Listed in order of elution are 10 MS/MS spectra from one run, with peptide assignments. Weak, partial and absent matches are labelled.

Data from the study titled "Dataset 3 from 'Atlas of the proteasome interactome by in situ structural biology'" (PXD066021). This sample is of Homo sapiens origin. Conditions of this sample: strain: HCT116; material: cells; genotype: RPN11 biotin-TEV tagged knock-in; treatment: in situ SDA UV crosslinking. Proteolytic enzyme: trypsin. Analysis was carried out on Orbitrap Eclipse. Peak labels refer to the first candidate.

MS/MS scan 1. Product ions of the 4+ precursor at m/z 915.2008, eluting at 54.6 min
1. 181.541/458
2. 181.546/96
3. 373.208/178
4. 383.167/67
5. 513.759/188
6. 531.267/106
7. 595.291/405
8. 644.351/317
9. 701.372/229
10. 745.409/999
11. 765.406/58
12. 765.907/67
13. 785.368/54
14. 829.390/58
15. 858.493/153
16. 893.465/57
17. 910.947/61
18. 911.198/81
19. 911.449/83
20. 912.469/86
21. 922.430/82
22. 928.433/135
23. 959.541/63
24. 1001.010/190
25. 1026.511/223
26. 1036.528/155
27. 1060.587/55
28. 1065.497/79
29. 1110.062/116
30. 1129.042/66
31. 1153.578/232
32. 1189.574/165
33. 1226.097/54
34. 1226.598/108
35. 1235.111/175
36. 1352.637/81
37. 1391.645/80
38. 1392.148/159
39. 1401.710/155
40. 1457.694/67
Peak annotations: y7 = 745.409 | y7²⁺ = 373.208 | y8 = 858.493 | y9 = 959.541 | y10 = 1060.587 | y13 = 1401.710 | y14²⁺ = 765.406 | y16²⁺ = 893.465 | y18²⁺ = 1001.010 | y19²⁺ = 1036.528 | y20²⁺ = 1110.062 | y21²⁺ = 1153.578 | y22²⁺ = 1235.111 | b4 = 531.267 | b5 = 644.351 | b6 = 701.372 | b8 = 912.469 | b9 = 1026.511 | b9²⁺ = 513.759 | b10 = 1189.574 | b10²⁺ = 595.291 | b11 = 1352.637 | b14²⁺ = 829.390 | b19²⁺ = 1129.042 | y22-H2O²⁺ = 1226.097 | y22-NH3²⁺ = 1226.598 | b24-H2O²⁺ = 1391.645 | b24-NH3²⁺ = 1392.148 | prec-NH3⁴⁺ = 910.947 | GPNN internal = 383.167 | y14²⁺ 13C = 765.907 | prec-NH3⁴⁺ 13C = 911.198 | prec-NH3⁴⁺ 13C2 = 911.449
Ranking: {"RGW[+31.9898]VLGPNNYYSFASQQQKPEDTTIPSTELAK": "85%"}
Chemical formula: C162H245N43O54
Calculated mass: 3656.7747 Da
Species: Homo sapiens
Observed mass: 3656.774 Da

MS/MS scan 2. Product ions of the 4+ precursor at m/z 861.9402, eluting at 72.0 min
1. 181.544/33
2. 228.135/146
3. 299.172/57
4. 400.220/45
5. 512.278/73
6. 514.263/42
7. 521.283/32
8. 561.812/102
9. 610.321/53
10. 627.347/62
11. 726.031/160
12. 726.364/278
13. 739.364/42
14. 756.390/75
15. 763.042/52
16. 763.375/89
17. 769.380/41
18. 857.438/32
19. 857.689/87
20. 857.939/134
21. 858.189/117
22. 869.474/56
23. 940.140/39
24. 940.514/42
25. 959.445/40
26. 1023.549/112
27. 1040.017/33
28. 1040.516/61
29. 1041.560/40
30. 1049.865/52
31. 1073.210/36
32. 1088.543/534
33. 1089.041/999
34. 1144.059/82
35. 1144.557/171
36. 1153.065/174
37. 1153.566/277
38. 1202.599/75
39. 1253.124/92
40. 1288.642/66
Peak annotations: y17²⁺ = 1040.017 | y18²⁺ = 1088.543 | y18³⁺ = 726.031 | y19²⁺ = 1153.065 | y20²⁺ = 1202.599 | y21²⁺ = 1253.124 | y22²⁺ = 1288.642 | y24³⁺ = 940.140 | y28³⁺ = 1073.210 | b2 = 228.135 | b3 = 299.172 | b4 = 400.220 | b5 = 514.263 | b6 = 627.347 | b7 = 756.390 | b8 = 869.474 | b9 = 940.514 | b10 = 1041.560 | y19-H2O²⁺ = 1144.059 | y19-NH3²⁺ = 1144.557 | b6-NH3 = 610.321 | b7-NH3 = 739.364 | b10-H2O = 1023.549 | prec-H2O⁴⁺ = 857.438 | prec-NH3⁴⁺ = 857.689 | y18³⁺ 13C = 726.364 | prec-NH3⁴⁺ 13C = 857.939 | prec-NH3⁴⁺ 13C2 = 858.189 | y17²⁺ 13C = 1040.516 | y18²⁺ 13C = 1089.041 | y19²⁺ 13C = 1153.566
Ranking: {"LNATNIELATVQ[+0.9840]PGQNFHMFTKEELEEVIK": "50%", "LNATNIELATVQPGQN[+0.9840]FHMFTKEELEEVIK": "20%", "LNATNIELATVQPGQ[+0.9840]NFHMFTKEELEEVIK": "15%"}
The peaks do not settle the modification site.
Species: Homo sapiens
Observed mass: 3443.732 Da

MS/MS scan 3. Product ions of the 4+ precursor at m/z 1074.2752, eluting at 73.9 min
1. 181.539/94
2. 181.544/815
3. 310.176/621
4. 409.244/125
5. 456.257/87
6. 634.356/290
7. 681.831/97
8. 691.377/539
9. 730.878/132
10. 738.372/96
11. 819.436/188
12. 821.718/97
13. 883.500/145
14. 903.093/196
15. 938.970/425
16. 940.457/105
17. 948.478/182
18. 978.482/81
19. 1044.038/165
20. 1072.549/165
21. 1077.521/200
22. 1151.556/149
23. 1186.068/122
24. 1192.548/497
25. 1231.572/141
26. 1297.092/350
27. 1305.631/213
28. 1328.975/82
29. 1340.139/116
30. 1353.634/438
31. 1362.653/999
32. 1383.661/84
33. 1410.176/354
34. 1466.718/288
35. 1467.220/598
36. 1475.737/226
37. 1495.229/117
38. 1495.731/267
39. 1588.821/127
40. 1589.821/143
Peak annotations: y2 = 310.176 | y3 = 409.244 | y5 = 634.356 | y6 = 691.377 | y7 = 819.436 | y8 = 948.478 | y9 = 1077.521 | y10 = 1192.548 | y11 = 1305.631 | y12 = 1362.653 | y12²⁺ = 681.831 | y13 = 1475.737 | y13²⁺ = 738.372 | y14 = 1588.821 | b4 = 456.257 | b8 = 883.500 | b13²⁺ = 730.878 | b20²⁺ = 1151.556 | b21²⁺ = 1231.572 | b22²⁺ = 1297.092 | b23²⁺ = 1353.634 | b24²⁺ = 1410.176 | b24³⁺ = 940.457 | b25²⁺ = 1466.718 | b26²⁺ = 1495.229 | b35³⁺ = 1328.975 | b25²⁺ 13C = 1467.220 | b26²⁺ 13C = 1495.731 | y14 13C = 1589.821
Ranking: {"RIADISQVYTQNAE[-18.0106]M[+15.9949]RPLGC[+57.0215]C[+57.0215]MILIGIDEEQGPQVYK": "65%", "RIADISQVYT[-18.0106]QNAEM[+15.9949]RPLGC[+57.0215]C[+57.0215]MILIGIDEEQGPQVYK": "15%"}
The peaks do not settle the modification site.
Observed mass: 4293.072 Da

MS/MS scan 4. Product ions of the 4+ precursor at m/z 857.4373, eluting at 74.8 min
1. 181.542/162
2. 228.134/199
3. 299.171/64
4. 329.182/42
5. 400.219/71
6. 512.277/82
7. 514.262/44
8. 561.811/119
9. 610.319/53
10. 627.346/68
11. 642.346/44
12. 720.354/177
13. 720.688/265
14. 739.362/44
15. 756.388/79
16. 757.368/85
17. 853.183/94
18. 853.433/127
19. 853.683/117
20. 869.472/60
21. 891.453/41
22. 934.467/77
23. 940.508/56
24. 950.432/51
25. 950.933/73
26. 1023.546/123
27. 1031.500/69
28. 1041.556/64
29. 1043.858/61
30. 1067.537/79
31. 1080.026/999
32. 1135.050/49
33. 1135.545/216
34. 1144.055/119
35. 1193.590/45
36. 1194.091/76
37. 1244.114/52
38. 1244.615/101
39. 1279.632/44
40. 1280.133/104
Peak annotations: y17²⁺ = 1031.500 | y18²⁺ = 1080.026 | y18³⁺ = 720.354 | y19²⁺ = 1144.055 | y20²⁺ = 1193.590 | y21²⁺ = 1244.114 | y22²⁺ = 1279.632 | b2 = 228.134 | b3 = 299.171 | b4 = 400.219 | b5 = 514.262 | b6 = 627.346 | b7 = 756.388 | b8 = 869.472 | b9 = 940.508 | b10 = 1041.556 | y19-H2O²⁺ = 1135.050 | y19-NH3²⁺ = 1135.545 | b6-NH3 = 610.319 | b7-NH3 = 739.362 | b10-H2O = 1023.546 | prec-NH3⁴⁺ = 853.183 | TNI internal = 329.182 | y18³⁺ 13C = 720.688 | prec-NH3⁴⁺ 13C = 853.433 | prec-NH3⁴⁺ 13C2 = 853.683 | y20²⁺ 13C = 1194.091 | y21²⁺ 13C = 1244.615 | y22²⁺ 13C = 1280.133
Ranking: {"LNATNIELATVQPGQN[-17.0265]FHMFTKEELEEVIK": "25%", "LNATNIELATVQPGQ[-17.0265]NFHMFTKEELEEVIK": "10%"}
The peaks do not settle the modification site.
Observed mass: 3425.720 Da

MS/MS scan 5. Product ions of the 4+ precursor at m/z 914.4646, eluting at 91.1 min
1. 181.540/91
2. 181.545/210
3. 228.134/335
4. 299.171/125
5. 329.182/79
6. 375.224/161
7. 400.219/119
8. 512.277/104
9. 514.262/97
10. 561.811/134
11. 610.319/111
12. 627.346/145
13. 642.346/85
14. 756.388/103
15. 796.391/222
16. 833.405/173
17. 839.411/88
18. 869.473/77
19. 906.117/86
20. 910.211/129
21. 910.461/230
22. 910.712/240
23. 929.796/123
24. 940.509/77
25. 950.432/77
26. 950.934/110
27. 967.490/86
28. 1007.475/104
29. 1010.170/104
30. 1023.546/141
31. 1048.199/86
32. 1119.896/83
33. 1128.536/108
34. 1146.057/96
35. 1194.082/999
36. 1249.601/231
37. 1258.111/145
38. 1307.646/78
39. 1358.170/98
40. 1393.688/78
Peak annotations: y3 = 375.224 | y20²⁺ = 1194.082 | y20³⁺ = 796.391 | y21²⁺ = 1258.111 | y22²⁺ = 1307.646 | y23²⁺ = 1358.170 | y24²⁺ = 1393.688 | y26³⁺ = 1010.170 | b2 = 228.134 | b3 = 299.171 | b4 = 400.219 | b5 = 514.262 | b6 = 627.346 | b7 = 756.388 | b8 = 869.473 | b9 = 940.509 | y21-NH3²⁺ = 1249.601 | b6-NH3 = 610.319 | b10-H2O = 1023.546 | prec-NH3⁴⁺ = 910.211 | TNI internal = 329.182 | prec-NH3⁴⁺ 13C = 910.461 | prec-NH3⁴⁺ 13C2 = 910.712
Ranking: {"LNATNIELATVQPGQN[-17.0265]FHMFTKEELEEVIKDI": "25%", "LNATNIELATVQPGQ[-17.0265]NFHMFTKEELEEVIKDI": "10%"}
The peaks do not settle the modification site.
Observed mass: 3653.829 Da

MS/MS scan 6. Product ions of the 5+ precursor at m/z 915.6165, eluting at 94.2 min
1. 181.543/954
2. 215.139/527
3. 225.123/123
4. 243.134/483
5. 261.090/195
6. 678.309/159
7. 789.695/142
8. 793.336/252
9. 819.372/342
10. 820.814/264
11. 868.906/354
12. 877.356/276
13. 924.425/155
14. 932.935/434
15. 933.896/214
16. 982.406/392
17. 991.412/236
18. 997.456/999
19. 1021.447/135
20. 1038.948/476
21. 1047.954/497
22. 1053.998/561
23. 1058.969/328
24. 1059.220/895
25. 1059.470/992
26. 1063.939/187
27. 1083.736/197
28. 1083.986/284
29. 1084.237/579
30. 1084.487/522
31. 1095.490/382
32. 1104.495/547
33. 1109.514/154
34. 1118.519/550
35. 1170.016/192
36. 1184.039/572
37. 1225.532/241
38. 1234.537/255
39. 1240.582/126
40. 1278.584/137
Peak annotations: y6 = 678.309 | y7 = 793.336 | y9 = 1021.447 | y11 = 1278.584 | y14²⁺ = 819.372 | y15²⁺ = 868.906 | y16²⁺ = 932.935 | y17²⁺ = 997.456 | y18²⁺ = 1053.998 | y19²⁺ = 1118.519 | y20²⁺ = 1184.039 | y20³⁺ = 789.695 | b2 = 243.134 | b11 = 1240.582 | b16²⁺ = 933.896 | b17²⁺ = 991.412 | b18²⁺ = 1047.954 | b19²⁺ = 1104.495 | b20²⁺ = 1170.016 | b21²⁺ = 1234.537 | y16-NH3²⁺ = 924.425 | y19-H2O²⁺ = 1109.514 | b2-H2O = 225.123 | b17-H2O²⁺ = 982.406 | b18-H2O²⁺ = 1038.948 | b19-H2O²⁺ = 1095.490 | b21-H2O²⁺ = 1225.532 | a2 = 215.139 | ME internal = 261.090
Ranking: {"EIVPYNMAHNAEHEAC[+57.0215]DLLMEIEQVDMLEKDIDEN[-17.0265]AYAK": "35%"}
Observed mass: 4573.046 Da

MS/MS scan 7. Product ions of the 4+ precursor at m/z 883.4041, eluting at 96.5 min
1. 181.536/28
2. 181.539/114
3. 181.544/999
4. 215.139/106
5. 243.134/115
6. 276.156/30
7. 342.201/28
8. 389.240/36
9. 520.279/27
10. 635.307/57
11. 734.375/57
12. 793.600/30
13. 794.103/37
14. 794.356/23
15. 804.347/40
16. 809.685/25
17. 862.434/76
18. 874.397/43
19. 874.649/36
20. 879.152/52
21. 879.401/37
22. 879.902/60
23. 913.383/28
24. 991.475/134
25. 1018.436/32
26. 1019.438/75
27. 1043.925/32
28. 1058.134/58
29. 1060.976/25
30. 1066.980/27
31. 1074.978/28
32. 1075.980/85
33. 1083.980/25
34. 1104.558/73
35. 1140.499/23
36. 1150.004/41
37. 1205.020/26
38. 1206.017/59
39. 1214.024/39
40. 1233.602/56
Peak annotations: y2 = 276.156 | y3 = 389.240 | y4 = 520.279 | y5 = 635.307 | y6 = 734.375 | y7 = 862.434 | y8 = 991.475 | y9 = 1104.558 | y10 = 1233.602 | b2 = 243.134 | b3 = 342.201 | b16²⁺ = 913.383 | b19²⁺ = 1083.980 | b21²⁺ = 1214.024 | b21³⁺ = 809.685 | b18-H2O²⁺ = 1018.436 | b19-H2O²⁺ = 1074.978 | b20-H2O²⁺ = 1140.499 | b21-H2O²⁺ = 1205.020 | a2 = 215.139 | prec-NH3⁴⁺ = 879.152 | prec-NH3⁴⁺ 13C = 879.401
Ranking: {"EIVPYNM[+15.9949]AHNAEHEACDLLMEIEQVDMLEK": "60%", "EIVPYNMAHNAEHEACDLLM[+15.9949]EIEQVDMLEK": "25%"}
The peaks do not settle the modification site.
Species: Homo sapiens
Observed mass: 3529.587 Da

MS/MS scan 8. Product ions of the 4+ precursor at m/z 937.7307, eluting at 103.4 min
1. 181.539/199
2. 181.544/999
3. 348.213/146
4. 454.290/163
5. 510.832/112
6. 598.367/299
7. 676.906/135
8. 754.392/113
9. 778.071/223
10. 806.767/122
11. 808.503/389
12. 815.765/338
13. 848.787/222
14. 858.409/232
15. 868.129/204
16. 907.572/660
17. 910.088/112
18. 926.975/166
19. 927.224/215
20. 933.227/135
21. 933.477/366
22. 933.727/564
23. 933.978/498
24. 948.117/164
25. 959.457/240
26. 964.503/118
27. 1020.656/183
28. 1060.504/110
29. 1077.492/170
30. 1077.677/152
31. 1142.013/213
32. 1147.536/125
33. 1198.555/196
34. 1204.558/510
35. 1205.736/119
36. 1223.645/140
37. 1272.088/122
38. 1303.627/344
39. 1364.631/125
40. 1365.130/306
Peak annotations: y7 = 858.409 | y8 = 959.457 | y9 = 1060.504 | y10 = 1147.536 | y11 = 1204.558 | y12 = 1303.627 | y20²⁺ = 1077.492 | y21²⁺ = 1142.013 | y22²⁺ = 1198.555 | y23²⁺ = 1272.088 | y25²⁺ = 1364.631 | b5 = 598.367 | b6²⁺ = 348.213 | b7 = 808.503 | b8 = 907.572 | b8²⁺ = 454.290 | b9 = 1020.656 | b9²⁺ = 510.832 | b10 = 1077.677 | b11 = 1205.736 | b12²⁺ = 676.906 | prec-H2O⁴⁺ = 933.227 | prec-NH3⁴⁺ = 933.477 | prec-NH3⁴⁺ 13C = 933.727 | prec-NH3⁴⁺ 13C2 = 933.978 | y25²⁺ 13C = 1365.130
Ranking: {"RIQSIPLVIGQFLEAVDQNTAIVGSTTGSNYYVR + a calcium ion in place of two protons (+37.947 Da) (site open)": "40%"}
Observed mass: 3746.894 Da

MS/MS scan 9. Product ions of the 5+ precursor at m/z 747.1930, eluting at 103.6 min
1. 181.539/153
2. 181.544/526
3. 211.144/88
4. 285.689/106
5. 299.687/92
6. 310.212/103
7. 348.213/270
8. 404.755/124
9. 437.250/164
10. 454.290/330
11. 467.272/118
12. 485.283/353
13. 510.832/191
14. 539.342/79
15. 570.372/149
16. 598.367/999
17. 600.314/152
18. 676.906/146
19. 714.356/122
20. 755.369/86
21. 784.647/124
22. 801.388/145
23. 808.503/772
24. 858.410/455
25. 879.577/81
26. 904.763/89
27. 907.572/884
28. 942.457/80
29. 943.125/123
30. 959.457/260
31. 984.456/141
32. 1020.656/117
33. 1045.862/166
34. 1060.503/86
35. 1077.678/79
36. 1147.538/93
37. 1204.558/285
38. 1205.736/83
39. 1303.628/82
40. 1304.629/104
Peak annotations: y3 = 437.250 | y4 = 600.314 | y5 = 714.356 | y6 = 801.388 | y7 = 858.410 | y8 = 959.457 | y9 = 1060.503 | y10 = 1147.538 | y11 = 1204.558 | y12 = 1303.628 | y18²⁺ = 984.456 | b4 = 485.283 | b5 = 598.367 | b5²⁺ = 299.687 | b6²⁺ = 348.213 | b7 = 808.503 | b7²⁺ = 404.755 | b8 = 907.572 | b8²⁺ = 454.290 | b9 = 1020.656 | b9²⁺ = 510.832 | b10 = 1077.678 | b10²⁺ = 539.342 | b11 = 1205.736 | b12²⁺ = 676.906 | b4-H2O = 467.272 | a5 = 570.372 | a8 = 879.577 | IP internal = 211.144 | PLV internal = 310.212 | y12 13C = 1304.629
Ranking: {"RIQSIPLVIGQFLEAVDQNTAIVGSTTGSNYYVR with a sodium ion in place of a proton (+21.982 Da); the site is not settled": "90%"}
Species: Homo sapiens
Observed mass: 3730.929 Da

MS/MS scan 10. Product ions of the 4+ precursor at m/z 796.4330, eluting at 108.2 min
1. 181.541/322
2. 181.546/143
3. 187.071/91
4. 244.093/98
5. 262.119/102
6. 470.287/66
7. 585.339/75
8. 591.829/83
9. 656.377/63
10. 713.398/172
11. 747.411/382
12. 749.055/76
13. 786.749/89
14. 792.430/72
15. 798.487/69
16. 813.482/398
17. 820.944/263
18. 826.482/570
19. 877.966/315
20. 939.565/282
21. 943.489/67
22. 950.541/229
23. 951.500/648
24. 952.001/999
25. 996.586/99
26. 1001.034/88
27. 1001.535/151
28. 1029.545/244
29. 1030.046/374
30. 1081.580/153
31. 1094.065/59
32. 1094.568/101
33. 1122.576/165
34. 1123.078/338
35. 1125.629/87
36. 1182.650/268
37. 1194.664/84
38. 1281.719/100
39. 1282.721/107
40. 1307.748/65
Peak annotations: y7 = 813.482 | y8 = 950.541 | y9 = 1081.580 | y10 = 1194.664 | y11 = 1307.748 | y13²⁺ = 747.411 | y14²⁺ = 820.944 | y15²⁺ = 877.966 | y16²⁺ = 951.500 | y17²⁺ = 1001.034 | y18²⁺ = 1029.545 | y19²⁺ = 1094.065 | y20²⁺ = 1122.576 | b6 = 585.339 | b7 = 656.377 | b8 = 713.398 | b9 = 826.482 | b10 = 939.565 | b11 = 996.586 | b12 = 1125.629 | b13 = 1182.650 | b14 = 1281.719 | a9 = 798.487 | GE internal = 187.071 | GEG internal = 244.093 | FN internal = 262.119 | y16²⁺ 13C = 952.001 | y17²⁺ 13C = 1001.535 | y18²⁺ 13C = 1030.046 | y19²⁺ 13C = 1094.568 | y20²⁺ 13C = 1123.078 | b14 13C = 1282.721
Ranking: {"AFT[-18.0106]LGLAGLLGEGVFNFGELLMHPVLESLR": "80%"}
Observed mass: 3181.703 Da